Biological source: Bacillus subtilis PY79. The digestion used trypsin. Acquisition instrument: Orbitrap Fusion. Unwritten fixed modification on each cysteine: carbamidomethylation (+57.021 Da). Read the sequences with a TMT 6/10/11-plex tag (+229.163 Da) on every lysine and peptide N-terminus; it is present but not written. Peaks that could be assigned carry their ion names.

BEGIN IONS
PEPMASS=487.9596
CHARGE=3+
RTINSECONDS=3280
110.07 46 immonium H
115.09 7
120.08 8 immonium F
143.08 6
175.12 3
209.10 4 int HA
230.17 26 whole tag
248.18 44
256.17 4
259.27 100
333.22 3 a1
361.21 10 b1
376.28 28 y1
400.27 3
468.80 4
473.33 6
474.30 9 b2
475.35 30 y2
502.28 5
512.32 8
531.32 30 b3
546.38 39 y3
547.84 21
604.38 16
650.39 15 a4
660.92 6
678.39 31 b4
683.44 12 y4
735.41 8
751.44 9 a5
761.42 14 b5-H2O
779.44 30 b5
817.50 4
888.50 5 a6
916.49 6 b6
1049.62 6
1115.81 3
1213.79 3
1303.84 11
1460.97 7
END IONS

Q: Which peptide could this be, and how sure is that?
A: MLGFTHAVK (firm)

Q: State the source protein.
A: Fe(3+)-citrate-binding protein YfmC (yfmC, O34348), residues 224 to 232.

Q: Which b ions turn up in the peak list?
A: b1, b2, b3, b4, b5 and b6.

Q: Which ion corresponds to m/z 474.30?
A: m/z 474.30 is due to b2, that is, the first 2 residues (ML), charge 1+.

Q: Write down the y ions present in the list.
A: y1, y2, y3 and y4.